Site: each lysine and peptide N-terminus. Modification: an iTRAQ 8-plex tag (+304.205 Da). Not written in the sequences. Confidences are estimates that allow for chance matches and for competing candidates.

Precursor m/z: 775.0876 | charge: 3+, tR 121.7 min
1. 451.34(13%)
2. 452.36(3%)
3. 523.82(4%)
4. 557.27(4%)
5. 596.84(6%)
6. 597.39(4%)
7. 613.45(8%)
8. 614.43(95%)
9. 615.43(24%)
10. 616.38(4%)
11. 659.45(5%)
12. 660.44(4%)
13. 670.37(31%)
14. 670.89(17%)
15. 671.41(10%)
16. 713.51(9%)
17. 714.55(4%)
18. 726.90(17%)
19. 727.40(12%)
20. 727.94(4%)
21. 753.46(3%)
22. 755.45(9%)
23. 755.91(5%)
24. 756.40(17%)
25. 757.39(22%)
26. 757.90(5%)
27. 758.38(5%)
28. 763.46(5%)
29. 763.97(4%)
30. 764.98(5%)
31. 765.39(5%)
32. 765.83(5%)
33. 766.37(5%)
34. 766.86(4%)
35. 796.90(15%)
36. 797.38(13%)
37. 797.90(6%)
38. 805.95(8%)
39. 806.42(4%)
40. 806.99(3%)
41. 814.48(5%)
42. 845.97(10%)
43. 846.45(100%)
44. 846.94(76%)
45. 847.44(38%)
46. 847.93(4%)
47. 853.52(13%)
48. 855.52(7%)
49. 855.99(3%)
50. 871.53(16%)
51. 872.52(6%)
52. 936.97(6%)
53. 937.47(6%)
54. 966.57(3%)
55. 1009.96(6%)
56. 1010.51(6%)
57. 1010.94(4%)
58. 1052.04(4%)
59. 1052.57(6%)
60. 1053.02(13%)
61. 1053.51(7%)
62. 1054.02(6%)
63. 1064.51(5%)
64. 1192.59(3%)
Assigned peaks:
451.34 → y1 +K
614.43 → y2 +Y
713.51 → y3 +V
814.48 → y4 +T
871.53 → y5 +G
1064.51 → b8
1192.59 → b9 +Q
596.84 → b9++
670.37 → b10++ +F
726.90 → b11++ +L
755.45 → b12++ +G
805.95 → b13++ +T
966.57 → y6-H2O
796.90 → b13-H2O++
846.45 → b6-H2O or b14-H2O++
452.36 → y1 13C
615.43 → y2 13C
714.55 → y3 13C
872.52 → y5 13C
What it could be:
#1 EAGGNMSIQFLGTVYK (prob. 90%)
Mods: only the fixed ones
Elemental formula: C90[13C]14H167N25[15N]2O30S
Backbone bonds with an ion: 8 of 15
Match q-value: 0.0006
Order not shown by the fragments: E1-I8

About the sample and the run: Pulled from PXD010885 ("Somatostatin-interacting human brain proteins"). Species: Homo sapiens. The sample: material: brain frontal lobe extract; clinical group: non-dementia postmortem; extract: streptavidin affinity capture eluate with biotinylated somatostatin peptide baits; mixed baits: SST28, SST14, SST14Δ7–10 control. Digestion: trypsin. Instrument used: Orbitrap Fusion ETD. Fragmentation used: CID. Fragments were measured at unit resolution, so match them within 0.5 m/z.